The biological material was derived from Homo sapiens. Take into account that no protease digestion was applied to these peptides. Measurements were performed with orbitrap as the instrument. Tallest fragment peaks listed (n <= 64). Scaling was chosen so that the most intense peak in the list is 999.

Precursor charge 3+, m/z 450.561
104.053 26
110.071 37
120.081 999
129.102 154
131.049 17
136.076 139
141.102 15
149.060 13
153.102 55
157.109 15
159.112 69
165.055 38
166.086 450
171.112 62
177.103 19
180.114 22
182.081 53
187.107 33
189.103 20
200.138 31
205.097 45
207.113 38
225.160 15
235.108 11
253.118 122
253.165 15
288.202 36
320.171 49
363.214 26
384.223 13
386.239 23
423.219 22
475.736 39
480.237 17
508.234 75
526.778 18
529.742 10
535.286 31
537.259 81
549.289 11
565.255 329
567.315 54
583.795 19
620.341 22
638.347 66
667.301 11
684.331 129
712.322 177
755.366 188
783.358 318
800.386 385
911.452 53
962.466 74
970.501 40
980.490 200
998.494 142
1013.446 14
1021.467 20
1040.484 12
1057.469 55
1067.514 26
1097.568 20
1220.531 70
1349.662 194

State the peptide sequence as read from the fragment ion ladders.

The uncharged mass of the precursor at m/z 450.561 (3+) is 1348.661 Da.

Start at 19.018 (water plus a proton) and follow the y series from the C-terminus:
y1 166.086: +147.068 = F
y2 253.118: +87.032 = S
y 567.315: +314.197 = residues not identified by this step
y 638.347: +71.032 = A
MH+ minus the last y ion: 711.32 = residues not identified by this step

b series, read from the N-terminus, starting from a proton (1.007):
b2 320.171: +319.164 = a gap that could be R + Y
b4 508.234: +188.063 = a gap that could be G + M, or S + T
b5 565.255: +57.021 = G
b6 712.322: +147.067 = F
b7 783.358: +71.036 = A
b8 911.452: +128.094 = K
b9 998.494: +87.042 = S
b10 1097.568: +99.074 = V
MH+ minus water minus the last b ion: 234.09 = a gap that could be A + Y, or F + S

Reading, N- to C-terminus: {319.164}{188.063}GFAKSVSF (unresolved stretches are given as masses).

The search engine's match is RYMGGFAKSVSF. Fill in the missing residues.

RY weighs 319.164, for the gap of 319.164.
MG weighs 188.062, for the gap of 188.063.
The whole peptide comes to 1348.660 Da, against 1348.661 measured.

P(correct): 99%
Fragment matches:
104.053 → imm M
120.081 → imm F
136.076 → imm Y
159.112 → internal SV-CO
166.086 → y1
177.103 → internal GF-CO
187.107 → internal SV
200.138 → internal AK
205.097 → internal GF
235.108 → y2-H2O
253.118 → y2
320.171 → b2
386.239 → internal AKSV
423.219 → a3
480.237 → a4
508.234 → b4
537.259 → a5
549.289 → b10^2
565.255 → b5
567.315 → y5
583.795 → b11-H2O^2
620.341 → y6-H2O
638.347 → y6
684.331 → a6
712.322 → b6
755.366 → a7
783.358 → b7
911.452 → b8
998.494 → b9
1097.568 → b10
1349.662 → p